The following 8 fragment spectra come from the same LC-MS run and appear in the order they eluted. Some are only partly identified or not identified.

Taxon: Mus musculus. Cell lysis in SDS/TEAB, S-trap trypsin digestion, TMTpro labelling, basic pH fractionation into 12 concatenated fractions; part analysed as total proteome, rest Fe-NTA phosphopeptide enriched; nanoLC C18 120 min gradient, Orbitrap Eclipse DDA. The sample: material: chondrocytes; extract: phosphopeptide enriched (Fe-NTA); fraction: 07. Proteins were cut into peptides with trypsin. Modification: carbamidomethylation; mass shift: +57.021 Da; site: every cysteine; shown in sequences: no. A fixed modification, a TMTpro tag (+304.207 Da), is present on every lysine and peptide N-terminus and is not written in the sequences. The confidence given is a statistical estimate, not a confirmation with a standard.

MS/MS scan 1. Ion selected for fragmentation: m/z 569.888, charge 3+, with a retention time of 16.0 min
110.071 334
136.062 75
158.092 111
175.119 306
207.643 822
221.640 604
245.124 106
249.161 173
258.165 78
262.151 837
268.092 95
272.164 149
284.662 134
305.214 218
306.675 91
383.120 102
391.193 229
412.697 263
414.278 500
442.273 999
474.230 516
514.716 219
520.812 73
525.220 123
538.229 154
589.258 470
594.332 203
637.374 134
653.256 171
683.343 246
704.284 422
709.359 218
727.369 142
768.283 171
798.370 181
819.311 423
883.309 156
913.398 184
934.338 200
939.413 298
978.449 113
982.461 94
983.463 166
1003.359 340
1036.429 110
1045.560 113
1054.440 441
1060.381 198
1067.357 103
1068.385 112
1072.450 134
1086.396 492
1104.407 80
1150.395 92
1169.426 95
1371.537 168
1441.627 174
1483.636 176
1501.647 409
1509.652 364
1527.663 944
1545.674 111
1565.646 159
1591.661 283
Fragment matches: 175.119 -> y1; 262.151 -> y2; 391.193 -> y3; 538.229 -> y4; 653.256 -> y5; 768.283 -> y6; 883.309 -> y7; 442.273 -> b1; 221.640 -> b1^2; 272.164 -> b2^2; 158.092 -> y1-NH3; 245.124 -> y2-NH3; 474.230 -> y4-CH4SO; 589.258 -> y5-CH4SO; 704.284 -> y6-CH4SO; 819.311 -> y7-CH4SO; 934.338 -> y8-CH4SO; 1067.357 -> y9-H3PO4; 306.675 -> b3-H3PO4^2; 727.369 -> b4-H3PO4; 1072.450 -> b7-H3PO4; 414.278 -> a1; 110.071 -> H immonium; 305.214 -> intact tag
Peptide call: HTS[+79.9663]DDDDM[+15.9949]ESR
Estimated confidence: 98%
Calculated monoisotopic mass: 1706.6416 Da | Protein's organism: Mus musculus

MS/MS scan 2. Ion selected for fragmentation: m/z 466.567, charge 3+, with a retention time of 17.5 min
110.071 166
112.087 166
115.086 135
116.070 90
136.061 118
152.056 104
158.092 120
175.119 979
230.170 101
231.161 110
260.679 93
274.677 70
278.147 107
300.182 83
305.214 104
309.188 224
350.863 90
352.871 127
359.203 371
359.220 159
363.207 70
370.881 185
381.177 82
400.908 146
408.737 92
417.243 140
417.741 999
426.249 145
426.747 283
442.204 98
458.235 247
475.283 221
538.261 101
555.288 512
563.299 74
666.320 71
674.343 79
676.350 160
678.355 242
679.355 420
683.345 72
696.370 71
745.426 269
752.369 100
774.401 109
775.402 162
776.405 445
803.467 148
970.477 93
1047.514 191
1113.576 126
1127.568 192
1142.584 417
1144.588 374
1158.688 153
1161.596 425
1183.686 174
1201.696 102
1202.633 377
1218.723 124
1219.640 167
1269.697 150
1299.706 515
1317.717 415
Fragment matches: 175.119 -> y1; 458.235 -> y4; 555.288 -> y5; 278.147 -> y5^2; 683.345 -> y6; 231.161 -> b1^2; 274.677 -> b2^2; 158.092 -> y1-NH3; 538.261 -> y5-NH3; 666.320 -> y6-NH3; 752.369 -> y7-H3PO4; 309.188 -> b3-H3PO4^2; 745.426 -> b4-H3PO4; 563.299 -> b8-H3PO4^2; 381.177 -> internal PPAD; 112.087 -> R-NH3 immonium; 305.214 -> intact tag
Peptide call: RSS[+79.9663]QPPADR
Estimated confidence: 90%
Lower-ranked matches: RS[+79.9663]SQPPADR, 5%
These differ only in where the modification sits.
Calculated monoisotopic mass: 1396.6785 Da | Protein's organism: Mus musculus

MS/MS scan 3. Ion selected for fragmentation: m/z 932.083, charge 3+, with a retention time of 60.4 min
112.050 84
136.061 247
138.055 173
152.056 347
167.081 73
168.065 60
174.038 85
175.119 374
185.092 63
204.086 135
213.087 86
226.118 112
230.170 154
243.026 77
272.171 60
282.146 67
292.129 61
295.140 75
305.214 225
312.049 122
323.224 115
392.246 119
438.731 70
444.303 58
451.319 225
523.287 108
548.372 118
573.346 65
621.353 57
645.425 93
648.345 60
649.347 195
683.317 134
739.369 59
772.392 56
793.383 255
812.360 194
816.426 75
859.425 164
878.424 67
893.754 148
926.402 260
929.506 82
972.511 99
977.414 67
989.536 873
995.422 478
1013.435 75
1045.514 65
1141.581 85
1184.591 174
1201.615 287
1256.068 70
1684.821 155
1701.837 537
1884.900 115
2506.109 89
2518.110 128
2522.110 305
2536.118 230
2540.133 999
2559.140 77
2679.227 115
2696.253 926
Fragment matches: 175.119 -> y1; 444.303 -> y3; 573.346 -> y4; 438.731 -> y7^2; 989.536 -> y8; 1201.615 -> y10; 1701.837 -> y15; 392.246 -> b1; 523.287 -> b2; 683.317 -> b3; 812.360 -> b4; 926.402 -> b5; 772.392 -> y6-NH3; 859.425 -> y7-NH3; 972.511 -> y8-NH3; 1184.591 -> y10-NH3; 1684.821 -> y15-NH3; 1884.900 -> y17-H3PO4; 995.422 -> b6-H3PO4; 167.081 -> internal SP-H2O; 185.092 -> internal SP; 213.087 -> internal PD; 226.118 -> internal PQ; 305.214 -> intact tag
Peptide call: SMCENS[+79.9663]PQTSSPDLSSEELRR
Estimated confidence: 75%
Lower-ranked matches: SMCENSPQTSS[+79.9663]PDLSSEELRR, 20%
These differ only in where the modification sits.
Protein's organism: Mus musculus

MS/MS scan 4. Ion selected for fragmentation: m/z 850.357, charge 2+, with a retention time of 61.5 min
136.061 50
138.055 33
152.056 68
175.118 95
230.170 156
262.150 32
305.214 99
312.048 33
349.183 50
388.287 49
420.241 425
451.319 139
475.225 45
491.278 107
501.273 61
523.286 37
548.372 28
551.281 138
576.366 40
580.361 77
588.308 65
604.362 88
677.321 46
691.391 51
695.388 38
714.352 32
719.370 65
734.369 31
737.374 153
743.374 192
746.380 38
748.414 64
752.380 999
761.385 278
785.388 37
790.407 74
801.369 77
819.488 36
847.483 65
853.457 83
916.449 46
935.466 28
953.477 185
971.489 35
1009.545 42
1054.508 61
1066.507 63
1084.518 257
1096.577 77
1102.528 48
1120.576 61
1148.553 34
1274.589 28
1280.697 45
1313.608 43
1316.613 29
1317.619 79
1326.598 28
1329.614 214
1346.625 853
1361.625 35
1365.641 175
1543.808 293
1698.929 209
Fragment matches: 175.118 -> y1; 262.150 -> y2; 349.183 -> y3; 420.241 -> b1; 551.281 -> b2; 719.370 -> b4; 790.407 -> b5; 475.225 -> y5-H3PO4; 588.308 -> y6-H3PO4; 916.449 -> b7-H3PO4; 523.286 -> a2; 801.369 -> p-H3PO4^2; 305.214 -> intact tag
Peptide call: DMPAAGS[+79.9663]LGS[+79.9663]SSR
Estimated confidence: 95%
Calculated monoisotopic mass: 1698.7010 Da | Protein's organism: Mus musculus
Likely co-fragmented peptide: DAISGVGTDEK, 2+, precursor 850.47. Ions: 451.319 -> y1; 491.278 -> b2; 580.361 -> y2; 604.362 -> b3; 691.391 -> b4; 695.388 -> y3; 748.414 -> b5; 847.483 -> b6; 853.457 -> y5; 1009.545 -> y7; 1096.577 -> y8; 1120.576 -> b9; 1280.697 -> y10

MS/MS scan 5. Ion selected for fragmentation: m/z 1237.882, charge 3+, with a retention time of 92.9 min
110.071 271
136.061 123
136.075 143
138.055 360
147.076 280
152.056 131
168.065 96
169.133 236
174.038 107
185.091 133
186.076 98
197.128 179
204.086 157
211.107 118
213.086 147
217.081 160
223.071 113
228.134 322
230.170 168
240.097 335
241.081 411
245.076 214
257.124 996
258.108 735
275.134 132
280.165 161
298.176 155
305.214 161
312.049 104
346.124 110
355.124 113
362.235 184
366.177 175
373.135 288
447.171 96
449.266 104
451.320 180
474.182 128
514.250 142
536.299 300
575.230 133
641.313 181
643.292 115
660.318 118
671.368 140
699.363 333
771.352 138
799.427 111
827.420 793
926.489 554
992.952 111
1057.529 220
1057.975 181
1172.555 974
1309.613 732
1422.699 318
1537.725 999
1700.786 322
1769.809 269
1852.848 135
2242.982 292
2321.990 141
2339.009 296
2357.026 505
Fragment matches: 147.076 -> y1; 275.134 -> y2; 362.235 -> b1; 449.266 -> b2; 536.299 -> b3; 699.363 -> b4; 827.420 -> b5; 926.489 -> b6; 1057.529 -> b7; 1172.555 -> b8; 1309.613 -> b9; 1422.699 -> b10; 1537.725 -> b11; 1700.786 -> b12; 257.124 -> y2-H2O; 258.108 -> y2-NH3; 1769.809 -> b13-H3PO4; 992.952 -> b15-H3PO4^2; 2242.982 -> b17-H3PO4; 2357.026 -> b18-H3PO4; 671.368 -> a4; 799.427 -> a5; 169.133 -> internal PV-CO; 197.128 -> internal PV; 217.081 -> internal TD; 228.134 -> internal QV; 245.076 -> internal DE; 280.165 -> internal PVT-H2O; 298.176 -> internal PVT; 346.124 -> internal TDE; 355.124 -> internal NEE-H2O; 366.177 -> internal DHL; 373.135 -> internal NEE; 447.171 -> internal TTDE; 474.182 -> internal TNEE; 514.250 -> internal PVTTD; 643.292 -> internal PVTTDE; 110.071 -> H immonium; 136.075 -> Y immonium; 305.214 -> intact tag
Peptide call: GSSYQVMDHLDYS[+79.9663]TNEENPVTTDEQIVQQ
Estimated confidence: 75%
Lower-ranked matches: GSSYQVMDHLDYST[+79.9663]NEENPVTTDEQIVQQ, 25%
These differ only in where the modification sits.
Protein's organism: Mus musculus

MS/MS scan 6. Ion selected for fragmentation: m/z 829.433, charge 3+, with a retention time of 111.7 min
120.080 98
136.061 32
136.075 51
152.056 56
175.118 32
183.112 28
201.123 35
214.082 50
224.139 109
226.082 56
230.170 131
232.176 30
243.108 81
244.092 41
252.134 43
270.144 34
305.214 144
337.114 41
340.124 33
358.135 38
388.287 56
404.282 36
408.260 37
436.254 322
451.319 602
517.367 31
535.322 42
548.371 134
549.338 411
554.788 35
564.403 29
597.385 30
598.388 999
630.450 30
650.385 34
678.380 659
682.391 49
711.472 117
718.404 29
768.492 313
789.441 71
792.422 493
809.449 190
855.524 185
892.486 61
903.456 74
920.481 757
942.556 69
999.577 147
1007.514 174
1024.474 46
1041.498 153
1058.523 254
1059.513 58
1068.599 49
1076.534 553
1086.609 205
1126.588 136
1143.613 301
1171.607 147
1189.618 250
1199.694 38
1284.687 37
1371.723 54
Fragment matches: 451.319 -> y1; 598.388 -> y2; 711.472 -> y3; 768.492 -> y4; 855.524 -> y5; 942.556 -> y6; 999.577 -> y7; 1086.609 -> y8; 1199.694 -> y9; 436.254 -> b1; 549.338 -> b2; 678.380 -> b3; 792.422 -> b4; 920.481 -> b5; 1007.514 -> b6; 1068.599 -> y8-H2O; 903.456 -> b5-NH3; 1076.534 -> b7-H3PO4; 1189.618 -> b8-H3PO4; 408.260 -> a1; 650.385 -> a3; 892.486 -> a5; 183.112 -> internal LS-H2O; 201.123 -> internal LS; 226.082 -> internal EN-H2O; 243.108 -> internal NQ; 244.092 -> internal EN; 120.080 -> F immonium; 305.214 -> intact tag
Peptide call: MLENQSS[+79.9663]LLSGSSGIFK
Estimated confidence: 98%
Calculated monoisotopic mass: 2485.2785 Da | Protein's organism: Mus musculus

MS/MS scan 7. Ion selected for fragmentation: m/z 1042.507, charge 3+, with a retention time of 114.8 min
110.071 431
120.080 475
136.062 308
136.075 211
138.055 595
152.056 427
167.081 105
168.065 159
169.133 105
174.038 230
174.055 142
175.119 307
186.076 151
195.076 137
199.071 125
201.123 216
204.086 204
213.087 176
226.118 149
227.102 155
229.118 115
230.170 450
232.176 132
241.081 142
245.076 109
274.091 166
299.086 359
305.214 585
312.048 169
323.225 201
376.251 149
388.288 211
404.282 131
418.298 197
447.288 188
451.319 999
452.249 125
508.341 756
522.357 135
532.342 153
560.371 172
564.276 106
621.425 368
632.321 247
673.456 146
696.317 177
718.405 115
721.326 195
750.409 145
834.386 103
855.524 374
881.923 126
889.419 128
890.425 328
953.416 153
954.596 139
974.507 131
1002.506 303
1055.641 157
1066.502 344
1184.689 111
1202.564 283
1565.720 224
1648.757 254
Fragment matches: 451.319 -> y1; 508.341 -> y2; 621.425 -> y3; 855.524 -> y5; 954.596 -> y6; 1055.641 -> y7; 1184.689 -> y8; 452.249 -> b1; 696.317 -> b3; 953.416 -> b5; 1066.502 -> b6; 632.321 -> b3-CH4SO; 889.419 -> b5-CH4SO; 1002.506 -> b6-CH4SO; 110.071 -> H immonium; 120.080 -> F immonium; 305.214 -> intact tag
Peptide call: M[+15.9949]EDQELMS[+79.9663]PEHTLETVSFLGK
Estimated confidence: 85%
Lower-ranked matches: M[+15.9949]EDQELMSPEHT[+79.9663]LETVSFLGK, 15%
These differ only in where the modification sits.
Calculated monoisotopic mass: 3124.4995 Da | Protein's organism: Mus musculus

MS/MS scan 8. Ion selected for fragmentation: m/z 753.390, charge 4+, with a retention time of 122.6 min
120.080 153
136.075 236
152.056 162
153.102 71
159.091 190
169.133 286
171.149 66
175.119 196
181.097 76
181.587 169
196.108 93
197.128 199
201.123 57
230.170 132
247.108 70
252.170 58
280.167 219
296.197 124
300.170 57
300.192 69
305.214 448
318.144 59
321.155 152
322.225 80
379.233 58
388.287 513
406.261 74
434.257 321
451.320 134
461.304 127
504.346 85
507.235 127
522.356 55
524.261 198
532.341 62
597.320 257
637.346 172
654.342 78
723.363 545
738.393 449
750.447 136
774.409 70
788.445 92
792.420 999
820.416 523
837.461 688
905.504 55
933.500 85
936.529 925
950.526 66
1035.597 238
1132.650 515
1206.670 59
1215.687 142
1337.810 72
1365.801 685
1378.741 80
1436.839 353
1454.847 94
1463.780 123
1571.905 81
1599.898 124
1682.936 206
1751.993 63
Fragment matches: 175.119 -> y1; 524.261 -> y3; 637.346 -> y4; 738.393 -> y5; 837.461 -> y6; 936.529 -> y7; 1035.597 -> y8; 1132.650 -> y9; 434.257 -> b1; 597.320 -> b2; 654.342 -> b3; 1463.780 -> b7; 321.155 -> y2-NH3; 507.235 -> y3-NH3; 1215.687 -> y10-H3PO4; 1378.741 -> y11-H3PO4; 723.363 -> b4-H3PO4; 820.416 -> b5-H3PO4; 933.500 -> b6-H3PO4; 1365.801 -> b7-H3PO4; 1436.839 -> b8-H3PO4; 1599.898 -> b9-H3PO4; 406.261 -> a1; 169.133 -> internal PV-CO; 197.128 -> internal PV; 201.123 -> internal VT; 296.197 -> internal PVV; 300.170 -> internal LW; 300.192 -> internal VVT; 504.346 -> internal KA; 136.075 -> Y immonium; 159.091 -> W immonium; 305.214 -> intact tag
Peptide call: EYGS[+79.9663]PLKAYT[+79.9663]PVVVTLWYR
Estimated confidence: 99%
Calculated monoisotopic mass: 3009.5303 Da | Protein's organism: Mus musculus